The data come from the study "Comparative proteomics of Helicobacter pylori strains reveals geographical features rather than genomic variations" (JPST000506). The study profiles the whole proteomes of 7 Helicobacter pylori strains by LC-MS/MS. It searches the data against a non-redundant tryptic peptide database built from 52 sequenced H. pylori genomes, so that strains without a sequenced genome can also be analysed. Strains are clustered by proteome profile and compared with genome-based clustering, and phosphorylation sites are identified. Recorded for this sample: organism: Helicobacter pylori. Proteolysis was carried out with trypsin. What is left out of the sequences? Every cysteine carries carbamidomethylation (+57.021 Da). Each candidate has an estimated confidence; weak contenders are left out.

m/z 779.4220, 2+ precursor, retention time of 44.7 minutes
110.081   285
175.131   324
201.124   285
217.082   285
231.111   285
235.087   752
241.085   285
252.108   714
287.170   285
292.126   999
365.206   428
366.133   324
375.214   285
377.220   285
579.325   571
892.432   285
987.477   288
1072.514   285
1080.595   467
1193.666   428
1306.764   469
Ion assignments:
- 1080.60: y10
- 1193.67: y11 +I
- 1306.76: y12 +I
- 252.11: b2 +NH
- 579.33: b5 +IIT
ID: NHIITTVAEHPAVR
Probability correct: 90%
Molecular formula: C68H112N22O20
Calculated mass: 1556.8423 Da
Error: -8.3 ppm
Matched intensity: 31%
Cleavages seen: 4 of 13
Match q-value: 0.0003
Source protein: Cysteine desulfurase IscS (iscS, Q9ZML2)
Precursor neutral mass: 1556.829 Da